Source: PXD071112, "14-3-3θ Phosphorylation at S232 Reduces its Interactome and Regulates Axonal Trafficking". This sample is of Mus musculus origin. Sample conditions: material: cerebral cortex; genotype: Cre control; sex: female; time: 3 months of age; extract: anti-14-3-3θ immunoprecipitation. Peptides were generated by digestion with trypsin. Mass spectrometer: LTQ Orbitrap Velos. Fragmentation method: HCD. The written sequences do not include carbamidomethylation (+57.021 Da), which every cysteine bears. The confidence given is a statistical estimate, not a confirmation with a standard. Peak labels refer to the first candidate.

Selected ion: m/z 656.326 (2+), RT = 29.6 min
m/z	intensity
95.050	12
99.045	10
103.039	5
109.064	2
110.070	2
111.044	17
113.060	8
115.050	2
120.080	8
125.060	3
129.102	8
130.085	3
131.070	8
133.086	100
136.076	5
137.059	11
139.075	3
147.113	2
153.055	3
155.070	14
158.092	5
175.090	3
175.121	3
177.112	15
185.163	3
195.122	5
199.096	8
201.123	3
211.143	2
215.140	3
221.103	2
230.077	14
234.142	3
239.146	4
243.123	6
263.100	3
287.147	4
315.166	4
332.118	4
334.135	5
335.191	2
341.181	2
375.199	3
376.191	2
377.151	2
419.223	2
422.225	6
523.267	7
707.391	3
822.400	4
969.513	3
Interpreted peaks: b2 115.050, imm(F) 120.080, y1-H2O 129.102, y1-NH3 130.085, y1 147.113, b3 230.077, y2 234.142, y3 335.191, y4 422.225, y5 523.267, y7 707.391
Call: GGDLFDAITSTSK
Reliability: probable, 85%
Modified residues: none
Elemental formula: C56H90N14O22
Cleavages seen: 8 of 12
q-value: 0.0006
From protein: Serine/threonine-protein kinase DCLK1 (Dclk1, Q9JLM8)
Residues: 486-498
Species: Mus musculus
Precursor neutral mass: 1310.637 Da
Residues whose order the peaks leave open: L4-D6, A7-I8